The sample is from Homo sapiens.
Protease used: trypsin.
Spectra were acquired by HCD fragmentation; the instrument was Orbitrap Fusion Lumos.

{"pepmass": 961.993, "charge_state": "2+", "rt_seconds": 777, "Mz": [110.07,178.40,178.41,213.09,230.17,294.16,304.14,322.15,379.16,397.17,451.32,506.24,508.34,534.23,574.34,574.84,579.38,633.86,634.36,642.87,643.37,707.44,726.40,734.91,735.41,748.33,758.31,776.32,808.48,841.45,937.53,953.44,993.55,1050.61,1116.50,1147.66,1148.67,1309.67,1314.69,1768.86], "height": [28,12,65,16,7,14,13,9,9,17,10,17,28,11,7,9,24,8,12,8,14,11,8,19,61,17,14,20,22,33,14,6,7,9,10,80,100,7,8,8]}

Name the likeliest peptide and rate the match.
1. [Acetyl]-AEPDPSHPLETQAGK[TMTpro] | 0.99

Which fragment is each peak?
451.32 y1 +K[TMTpro], 508.34 y2 +G, 579.38 y3 +A, 707.44 y4 +Q, 808.48 y5 +T, 937.53 y6 +E, 1050.61 y7 +L, 1147.66 y8 +P, 574.34 y8++, 642.87 y9++ +H, 734.91 y11++ +PS, 776.32 b7, 633.86 y9-H2O++, 758.31 b7-H2O, 748.33 a7, 213.09 internal PD, 304.14 internal PSH-H2O, 322.15 internal PSH, 397.17 internal PDPS, 534.23 internal PDPSH, 110.07 imm. H, 574.84 y8++ iso1, 634.36 y9-H2O++ iso1, 1148.67 y8 iso1

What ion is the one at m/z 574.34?
The identity of the m/z 574.34 peak is y8++: the last 8 residues (PLETQAGK), charge 2+.

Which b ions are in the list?
b7.

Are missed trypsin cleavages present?
None were missed.

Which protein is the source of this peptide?
NAD-dependent protein deacetylase sirtuin-2 (SIRT2, Q8IXJ6), residues 2 to 16.